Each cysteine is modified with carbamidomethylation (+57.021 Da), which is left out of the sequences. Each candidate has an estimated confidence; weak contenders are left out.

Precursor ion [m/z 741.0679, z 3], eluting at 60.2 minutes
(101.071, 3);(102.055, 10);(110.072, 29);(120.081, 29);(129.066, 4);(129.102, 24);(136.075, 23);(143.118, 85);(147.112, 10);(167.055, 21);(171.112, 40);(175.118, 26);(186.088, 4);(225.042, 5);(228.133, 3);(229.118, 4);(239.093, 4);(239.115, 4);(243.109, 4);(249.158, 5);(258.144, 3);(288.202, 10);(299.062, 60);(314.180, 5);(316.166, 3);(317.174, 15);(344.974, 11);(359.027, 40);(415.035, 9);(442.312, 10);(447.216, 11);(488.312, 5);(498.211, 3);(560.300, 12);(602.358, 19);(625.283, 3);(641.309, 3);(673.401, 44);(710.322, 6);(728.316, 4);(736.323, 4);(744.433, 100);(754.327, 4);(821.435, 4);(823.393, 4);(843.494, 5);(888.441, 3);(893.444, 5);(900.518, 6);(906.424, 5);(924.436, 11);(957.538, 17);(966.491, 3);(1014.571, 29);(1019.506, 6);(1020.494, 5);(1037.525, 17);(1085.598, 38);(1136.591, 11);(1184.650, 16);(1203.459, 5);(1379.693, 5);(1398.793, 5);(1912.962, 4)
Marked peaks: y1 +R = 175.118, y2 +L = 288.202, y4 +SL = 488.312, y5 +N = 602.358, y6 +A = 673.401, y7 +A = 744.433, y8 +V = 843.494, y9 +G = 900.518, y10 +G = 957.538, y11 +G = 1014.571, y12 +A = 1085.598, y15 +TIV = 1398.793, b2 +AV = 171.112, b8 = 823.393, b9 +T = 924.436, b10 +I = 1037.525, b11 +V = 1136.591, b5-18 = 498.211, b9-18 = 906.424, b10-18 = 1019.506, a2 = 143.118, AG-28 internal = 101.071, AG internal = 129.066, AN internal = 186.088, VAG internal = 228.133, VE internal = 229.118, HT internal = 239.115, AGGG internal = 243.109, Imm-E = 102.055, Imm-H = 110.072
Proposed peptide: AVEDTGLHTIVAGGGVAANSLLR
Probability correct: 0.99
Precursor mass error: -2.0 ppm
Bond coverage: 15 of 22
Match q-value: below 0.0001
From protein: tRNA N6-adenosine threonylcarbamoyltransferase (tsaD, A0AA87NKI7)
Position in protein: 257-279

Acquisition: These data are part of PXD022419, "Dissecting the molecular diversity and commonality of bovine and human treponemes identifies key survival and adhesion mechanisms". Sample details: material: cell pellet. The proteins were cleaved with trypsin. The spectra were recorded on Q Exactive.